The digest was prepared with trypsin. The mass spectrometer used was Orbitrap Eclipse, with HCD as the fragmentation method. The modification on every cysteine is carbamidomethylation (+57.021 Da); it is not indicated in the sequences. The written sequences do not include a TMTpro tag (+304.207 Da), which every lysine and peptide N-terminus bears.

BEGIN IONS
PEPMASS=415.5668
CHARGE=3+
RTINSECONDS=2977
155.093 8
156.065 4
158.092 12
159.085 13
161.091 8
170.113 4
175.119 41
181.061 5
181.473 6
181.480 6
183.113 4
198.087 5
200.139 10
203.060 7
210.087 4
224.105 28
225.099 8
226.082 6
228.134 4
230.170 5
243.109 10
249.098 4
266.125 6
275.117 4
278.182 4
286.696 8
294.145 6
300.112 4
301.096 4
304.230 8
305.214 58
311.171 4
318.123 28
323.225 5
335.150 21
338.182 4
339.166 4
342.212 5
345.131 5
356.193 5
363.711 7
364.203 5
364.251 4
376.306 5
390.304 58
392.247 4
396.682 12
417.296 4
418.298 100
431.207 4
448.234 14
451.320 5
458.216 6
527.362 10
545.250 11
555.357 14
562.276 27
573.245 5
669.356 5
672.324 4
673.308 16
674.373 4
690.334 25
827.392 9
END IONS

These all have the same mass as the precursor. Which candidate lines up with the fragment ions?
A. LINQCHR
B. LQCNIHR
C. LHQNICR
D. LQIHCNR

C, peptide LHQNICR. Matched b and y ions by option: 3 for A, 3 for B, 10 for C and 4 for D.

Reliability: 99%
Identified fragments:
mz,ion
158.092,y1-NH3
175.119,y1
200.139,internal NI-CO
228.134,internal NI
243.109,internal QN
266.125,internal HQ
278.182,b2^2+
305.214,whole tag
318.123,y2-NH3
335.150,y2
342.212,b3^2+
356.193,internal QNI
390.304,a1
418.298,b1
431.207,y3-NH3
448.234,y3
527.362,a2
545.250,y4-NH3
555.357,b2
562.276,y4
673.308,y5-NH3
690.334,y5
827.392,y6